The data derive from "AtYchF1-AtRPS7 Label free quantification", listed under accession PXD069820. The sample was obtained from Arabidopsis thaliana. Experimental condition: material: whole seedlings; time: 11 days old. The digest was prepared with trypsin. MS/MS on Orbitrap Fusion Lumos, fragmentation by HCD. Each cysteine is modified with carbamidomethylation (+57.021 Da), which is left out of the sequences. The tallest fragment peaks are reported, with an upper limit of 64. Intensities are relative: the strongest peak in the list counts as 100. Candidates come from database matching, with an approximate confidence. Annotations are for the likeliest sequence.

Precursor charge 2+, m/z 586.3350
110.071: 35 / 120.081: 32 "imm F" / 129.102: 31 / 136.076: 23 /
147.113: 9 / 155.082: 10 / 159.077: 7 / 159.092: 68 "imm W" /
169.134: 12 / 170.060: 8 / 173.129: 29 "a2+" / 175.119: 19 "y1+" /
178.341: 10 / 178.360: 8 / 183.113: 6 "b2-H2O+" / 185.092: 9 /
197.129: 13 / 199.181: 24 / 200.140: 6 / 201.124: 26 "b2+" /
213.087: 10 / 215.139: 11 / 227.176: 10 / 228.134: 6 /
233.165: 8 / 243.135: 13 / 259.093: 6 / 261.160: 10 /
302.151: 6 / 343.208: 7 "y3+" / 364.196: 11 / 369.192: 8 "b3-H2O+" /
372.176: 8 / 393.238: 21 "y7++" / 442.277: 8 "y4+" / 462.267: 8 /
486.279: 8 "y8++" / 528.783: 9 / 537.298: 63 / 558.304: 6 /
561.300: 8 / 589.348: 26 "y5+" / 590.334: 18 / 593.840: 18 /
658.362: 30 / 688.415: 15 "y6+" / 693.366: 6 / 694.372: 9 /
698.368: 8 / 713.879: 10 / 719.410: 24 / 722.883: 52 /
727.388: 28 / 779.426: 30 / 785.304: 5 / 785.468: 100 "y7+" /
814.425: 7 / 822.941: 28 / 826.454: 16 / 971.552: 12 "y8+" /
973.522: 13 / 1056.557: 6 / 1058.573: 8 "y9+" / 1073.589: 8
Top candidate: ISWPVFVAPR
Certainty: 99%
PTMs: none
Calculated mass: 1170.6550 Da
Explained intensity: 35%
Backbone bonds with an ion: 8 of 9
Measured neutral mass: 1170.655 Da
Order not fixed by the main ion series: A8-P9